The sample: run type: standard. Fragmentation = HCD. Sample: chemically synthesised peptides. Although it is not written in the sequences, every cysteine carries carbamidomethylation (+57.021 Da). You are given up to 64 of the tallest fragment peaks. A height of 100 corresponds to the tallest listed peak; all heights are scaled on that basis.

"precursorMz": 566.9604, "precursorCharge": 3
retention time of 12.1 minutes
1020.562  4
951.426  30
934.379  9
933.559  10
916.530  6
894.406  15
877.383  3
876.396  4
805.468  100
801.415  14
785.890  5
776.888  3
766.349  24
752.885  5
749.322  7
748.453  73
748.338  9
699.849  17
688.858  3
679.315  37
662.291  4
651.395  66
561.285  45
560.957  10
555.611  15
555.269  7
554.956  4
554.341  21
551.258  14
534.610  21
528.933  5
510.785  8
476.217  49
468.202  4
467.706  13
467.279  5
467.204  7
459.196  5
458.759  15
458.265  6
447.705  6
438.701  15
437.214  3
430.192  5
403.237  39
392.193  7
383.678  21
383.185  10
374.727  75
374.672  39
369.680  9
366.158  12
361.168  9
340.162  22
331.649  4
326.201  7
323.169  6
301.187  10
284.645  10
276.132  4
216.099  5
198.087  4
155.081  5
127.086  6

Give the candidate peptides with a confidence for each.
PPQGGNQSQGPPPRPGK (confidence 0.99)

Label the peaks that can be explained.
* 805.468 = y8
* 374.727 = y7++
* 748.453 = y7
* 651.395 = y6
* 561.285 = prec-NH3+++
* 403.237 = y8++
* 679.315 = b7
* 951.426 = b10
* 766.349 = b8
* 340.162 = internal PQGG
* 534.610 = y16+++
* 554.341 = y5
* 699.849 = b14++
* 894.406 = b9
* 458.759 = y9-NH3++
* 801.415 = y16++
* 551.258 = b6
* 560.957 = prec-H2O+++
* 301.187 = y3
* 748.338 = b8-H2O
* 510.785 = y10++
* 749.322 = b8-NH3
* 326.201 = y6++
* 127.086 = internal GP-CO
* 323.169 = b3
* 216.099 = internal QS
* 155.081 = internal GP
* 752.885 = y15++
* 662.291 = b7-NH3
* 1020.562 = y10
* 876.396 = b9-H2O
* 198.087 = internal QS-H2O
* 688.858 = y14++
* 437.214 = b5
* 877.383 = b9-NH3
* 776.888 = b16++